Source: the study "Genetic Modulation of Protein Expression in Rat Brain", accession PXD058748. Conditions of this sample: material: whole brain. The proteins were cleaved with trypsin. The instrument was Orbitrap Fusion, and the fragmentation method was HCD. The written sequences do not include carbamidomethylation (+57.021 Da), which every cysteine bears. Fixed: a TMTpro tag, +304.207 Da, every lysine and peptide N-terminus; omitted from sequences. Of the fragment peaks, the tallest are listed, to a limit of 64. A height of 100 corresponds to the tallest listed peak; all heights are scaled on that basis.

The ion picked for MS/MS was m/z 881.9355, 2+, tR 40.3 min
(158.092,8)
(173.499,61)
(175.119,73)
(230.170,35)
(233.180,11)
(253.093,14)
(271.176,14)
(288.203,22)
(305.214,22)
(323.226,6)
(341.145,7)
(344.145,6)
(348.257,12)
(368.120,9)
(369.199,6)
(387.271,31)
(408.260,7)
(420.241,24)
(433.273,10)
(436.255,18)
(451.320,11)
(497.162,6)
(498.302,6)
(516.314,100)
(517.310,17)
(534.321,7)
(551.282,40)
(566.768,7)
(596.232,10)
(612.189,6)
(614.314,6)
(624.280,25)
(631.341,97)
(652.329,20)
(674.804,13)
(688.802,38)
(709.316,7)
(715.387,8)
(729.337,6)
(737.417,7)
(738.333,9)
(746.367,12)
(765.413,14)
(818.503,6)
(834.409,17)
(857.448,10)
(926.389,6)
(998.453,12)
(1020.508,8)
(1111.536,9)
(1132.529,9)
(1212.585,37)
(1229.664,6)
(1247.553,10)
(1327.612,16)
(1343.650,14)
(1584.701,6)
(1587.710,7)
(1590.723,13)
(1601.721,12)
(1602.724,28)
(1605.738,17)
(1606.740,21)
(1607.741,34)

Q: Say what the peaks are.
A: 175.119 (y(1) +R) | 288.203 (y(2) +I) | 387.271 (y(3) +V) | 516.314 (y(4) +E) | 631.341 (y(5) +D) | 746.367 (y(6) +D) | 998.453 (y(8) +DH) | 1111.536 (y(9) +I) | 1212.585 (y(10) +T) | 1327.612 (y(11) +D) | 436.255 (b(1) +M) | 551.282 (b(2) +D) | 652.329 (b(3) +T) | 765.413 (b(4) +I) | 1132.529 (b(7) +DHD) | 566.768 (b(7)++) | 1247.553 (b(8) +D) | 624.280 (b(8)++) | 688.802 (b(9)++ +E) | 738.333 (b(10)++ +V) | 158.092 (y(1)-NH3) | 271.176 (y(2)-NH3) | 498.302 (y(4)-H2O) | 614.314 (y(5)-NH3) | 729.337 (y(6)-NH3) | 408.260 (a(1)) | 737.417 (a(4)) | 253.093 (internal DH) | 344.145 (internal DEV) | 368.120 (internal DHD) | 497.162 (internal HDDE) | 305.214 (intact tag)

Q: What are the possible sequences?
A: MDTIDHDDEVIR [99%]

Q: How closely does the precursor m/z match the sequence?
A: A theoretical m/z of 881.9337 puts the error at +2.1 ppm.

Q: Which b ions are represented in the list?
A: b1, b2, b3, b4, b7, b8, b9 and b10.

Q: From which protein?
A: ubiquitinyl hydrolase 1 (Usp9x, A0A0G2K2C7), residues 1961 to 1972.